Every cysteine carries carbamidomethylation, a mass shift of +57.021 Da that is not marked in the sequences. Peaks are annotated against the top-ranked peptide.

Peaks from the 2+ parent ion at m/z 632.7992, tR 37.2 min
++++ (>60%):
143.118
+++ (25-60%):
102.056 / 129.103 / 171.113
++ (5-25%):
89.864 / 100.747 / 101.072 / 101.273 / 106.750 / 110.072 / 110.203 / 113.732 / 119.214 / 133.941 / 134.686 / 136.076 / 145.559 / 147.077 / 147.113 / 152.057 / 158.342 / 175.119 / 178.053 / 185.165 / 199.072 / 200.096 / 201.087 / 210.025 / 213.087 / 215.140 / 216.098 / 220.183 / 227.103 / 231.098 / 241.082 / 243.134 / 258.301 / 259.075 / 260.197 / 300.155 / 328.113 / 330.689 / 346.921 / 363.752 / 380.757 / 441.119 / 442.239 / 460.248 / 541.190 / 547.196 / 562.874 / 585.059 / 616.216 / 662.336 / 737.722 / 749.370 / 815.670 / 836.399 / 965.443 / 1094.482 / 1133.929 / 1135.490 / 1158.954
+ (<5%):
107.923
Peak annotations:
a2: 143.118
b2: 171.113
y1-H2O: 129.103
E immonium: 102.056
y8: 836.399
y9: 965.443
y1: 147.113
y6: 662.336
y2: 260.197
y7: 749.370
y10: 1094.482
b3: 300.155
Best candidate: GIEESSSDAELK
Assignment confidence: 99%
Close rivals: nothing close
Modified residues: none
Elemental formula: C51H85N13O24
Precursor mass error: +0.6 ppm
Neutral mass: 1263.584 Da

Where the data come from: Digestion of the proteins employed trypsin. Instrument: Q Exactive.